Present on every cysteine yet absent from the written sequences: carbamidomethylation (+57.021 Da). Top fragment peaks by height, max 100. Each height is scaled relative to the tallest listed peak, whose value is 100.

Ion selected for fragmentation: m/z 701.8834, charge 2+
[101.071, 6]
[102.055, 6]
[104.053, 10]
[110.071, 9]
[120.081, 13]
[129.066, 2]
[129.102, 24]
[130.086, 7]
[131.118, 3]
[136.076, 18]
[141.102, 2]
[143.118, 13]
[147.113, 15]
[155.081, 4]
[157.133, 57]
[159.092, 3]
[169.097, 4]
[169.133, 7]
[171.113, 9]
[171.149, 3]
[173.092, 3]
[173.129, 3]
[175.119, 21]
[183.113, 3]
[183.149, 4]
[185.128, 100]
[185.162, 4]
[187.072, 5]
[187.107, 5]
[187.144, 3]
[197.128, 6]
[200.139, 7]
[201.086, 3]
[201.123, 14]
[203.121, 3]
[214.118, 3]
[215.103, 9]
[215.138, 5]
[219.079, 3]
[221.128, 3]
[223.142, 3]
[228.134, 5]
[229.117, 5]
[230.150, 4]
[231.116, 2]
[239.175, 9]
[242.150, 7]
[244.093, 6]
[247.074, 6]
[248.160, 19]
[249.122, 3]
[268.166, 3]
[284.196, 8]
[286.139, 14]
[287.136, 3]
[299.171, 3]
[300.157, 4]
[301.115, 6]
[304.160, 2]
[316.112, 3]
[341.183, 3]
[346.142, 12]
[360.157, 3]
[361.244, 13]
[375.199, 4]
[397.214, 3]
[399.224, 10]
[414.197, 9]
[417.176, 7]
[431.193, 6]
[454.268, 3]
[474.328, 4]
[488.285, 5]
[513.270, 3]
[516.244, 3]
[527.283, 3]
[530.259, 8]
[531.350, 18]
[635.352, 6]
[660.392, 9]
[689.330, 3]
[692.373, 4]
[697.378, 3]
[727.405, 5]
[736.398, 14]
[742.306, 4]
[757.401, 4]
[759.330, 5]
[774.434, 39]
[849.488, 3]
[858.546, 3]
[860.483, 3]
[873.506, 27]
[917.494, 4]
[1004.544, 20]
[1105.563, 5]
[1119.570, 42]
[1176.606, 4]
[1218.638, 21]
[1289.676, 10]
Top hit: IAVDMVNEGLITK, firm
Mods: none
Molecular formula: C61H107N15O20S
Calculated mass: 1401.7538 Da
Precursor error: -1.1 ppm
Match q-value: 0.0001
Order not fixed by the main ion series: none
Annotated peaks: [(102.055, "imm(E)"), (104.053, "imm(M)"), (129.102, "y1-H2O"), (130.086, "y1-NH3"), (143.118, "int(AV-CO)"), (147.113, "y1"), (157.133, "a2"), (171.113, "int(AV)"), (185.128, "b2"), (187.072, "int(EG)"), (187.107, "int(VD-CO)"), (187.144, "int(IT-CO)"), (197.128, "int(IT-H2O)"), (203.121, "int(MV-CO)"), (214.118, "int(VN)"), (215.103, "int(VD)"), (215.138, "int(IT)"), (219.079, "int(DM-CO)"), (230.150, "y2-H2O"), (231.116, "int(MV)"), (244.093, "int(NE)"), (247.074, "int(DM)"), (248.160, "y2"), (284.196, "b3"), (286.139, "int(AVD)"), (300.157, "int(EGL)"), (301.115, "int(NEG)"), (346.142, "int(VDM)"), (361.244, "y3"), (399.224, "b4"), (414.197, "int(NEGL)"), (474.328, "y4"), (530.259, "b5"), (531.350, "y5"), (660.392, "y6"), (757.401, "y7-NH3"), (774.434, "y7"), (873.506, "y8"), (1004.544, "y9"), (1119.570, "y10"), (1218.638, "y11"), (1289.676, "y12")]

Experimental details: This sample is of Moorella thermoacetica ATCC 39073 origin. Recorded for this sample: strain: ATCC 39073; material: spores; treatment: sporulation at 55 °C; medium: meat liver agar; extract: total spore protein extract. Digestion: trypsin. Fragmentation by HCD; spectra measured on Exactive Plus.